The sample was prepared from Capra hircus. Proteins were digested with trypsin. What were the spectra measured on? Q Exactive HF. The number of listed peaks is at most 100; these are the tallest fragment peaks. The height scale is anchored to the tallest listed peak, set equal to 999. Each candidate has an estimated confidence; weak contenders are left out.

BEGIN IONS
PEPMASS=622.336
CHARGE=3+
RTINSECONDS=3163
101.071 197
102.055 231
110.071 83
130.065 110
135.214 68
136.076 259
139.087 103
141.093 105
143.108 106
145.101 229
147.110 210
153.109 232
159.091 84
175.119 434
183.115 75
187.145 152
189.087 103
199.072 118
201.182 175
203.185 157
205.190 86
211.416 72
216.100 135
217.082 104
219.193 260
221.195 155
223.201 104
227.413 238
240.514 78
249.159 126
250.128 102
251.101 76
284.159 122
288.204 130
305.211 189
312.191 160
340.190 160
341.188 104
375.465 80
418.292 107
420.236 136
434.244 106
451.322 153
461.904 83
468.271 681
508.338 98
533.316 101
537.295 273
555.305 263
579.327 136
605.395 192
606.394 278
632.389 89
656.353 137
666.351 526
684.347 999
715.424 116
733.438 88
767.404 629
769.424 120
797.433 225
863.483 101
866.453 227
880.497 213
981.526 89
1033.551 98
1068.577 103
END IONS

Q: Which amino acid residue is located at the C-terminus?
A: R = arginine.

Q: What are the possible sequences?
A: [iTRAQ8plex]-YSELSTLTSQYIR
Probability: 99%
Close rivals: none

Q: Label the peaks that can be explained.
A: 684.347 [b3], 468.271 [b1], 767.404 [y6], 666.351 [y5], 175.119 [y1], 537.295 [b2-H2O], 555.305 [b2], 136.076 [Imm-Y], 102.055 [Imm-E], 866.453 [b5-H2O], 797.433 [b4], 880.497 [y7], 101.071 [Imm-Q], 305.211 [cleaved tag], 656.353 [a3], 579.327 [y4], 216.100 [int(SQ)], 288.204 [y2], 199.072 [int(SE-H2O)], 434.244 [y3-NH3], 217.082 [int(SE)], 1068.577 [y9], 189.087 [int(ST)], 981.526 [y8]